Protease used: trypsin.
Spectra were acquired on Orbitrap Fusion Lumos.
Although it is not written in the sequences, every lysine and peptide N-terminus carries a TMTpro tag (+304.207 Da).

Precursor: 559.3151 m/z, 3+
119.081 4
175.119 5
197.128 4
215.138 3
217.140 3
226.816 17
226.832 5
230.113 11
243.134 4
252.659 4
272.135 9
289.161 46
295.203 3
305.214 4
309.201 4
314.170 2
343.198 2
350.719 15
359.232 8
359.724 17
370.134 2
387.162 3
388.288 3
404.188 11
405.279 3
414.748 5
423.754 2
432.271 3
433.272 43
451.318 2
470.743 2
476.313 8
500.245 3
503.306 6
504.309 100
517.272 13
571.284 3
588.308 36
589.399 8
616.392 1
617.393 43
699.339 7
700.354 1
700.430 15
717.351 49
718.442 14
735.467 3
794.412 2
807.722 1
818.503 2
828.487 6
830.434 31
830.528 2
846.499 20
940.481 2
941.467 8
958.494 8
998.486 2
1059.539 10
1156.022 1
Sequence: QAITQLEALDNR
Confidence: 0.99
Formula: C65[13C]7H123N19[15N]2O24
Monoisotopic mass: 1674.9225 Da
Explained intensity: 82%
Cleavages seen: 11 of 11
Ion assignments:
119.081 4 unknown
175.119 5 y1
197.128 4 int(IT-H2O)
215.138 3 int(IT)
217.140 3 unknown
226.816 17 unknown
226.832 5 unknown
230.113 11 int(TQ)
243.134 4 int(LE)
252.659 4 unknown
272.135 9 y2-NH3
289.161 46 y2
295.203 3 unknown
305.214 4 intact tag
309.201 4 unknown
314.170 2 int(LEA)
343.198 2 int(ITQ)
350.719 15 unknown
359.232 8 unknown
359.724 17 unknown
370.134 2 unknown
387.162 3 y3-NH3
388.288 3 unknown
404.188 11 y3
405.279 3 a1
414.748 5 unknown
423.754 2 unknown
432.271 3 unknown
433.272 43 b1
451.318 2 unknown
470.743 2 y8-H2O++
476.313 8 a2
500.245 3 y4-NH3
503.306 6 unknown
504.309 100 b2
517.272 13 y4
571.284 3 y5-NH3
588.308 36 y5
589.399 8 a3
616.392 1 unknown
617.393 43 b3
699.339 7 y6-H2O
700.354 1 unknown
700.430 15 b4-H2O
717.351 49 y6
718.442 14 b4
735.467 3 unknown
794.412 2 unknown
807.722 1 unknown
818.503 2 a5
828.487 6 b5-H2O
830.434 31 y7
830.528 2 unknown
846.499 20 b5
940.481 2 y8-H2O
941.467 8 y8-NH3
958.494 8 y8
998.486 2 unknown
1059.539 10 y9
1156.022 1 unknown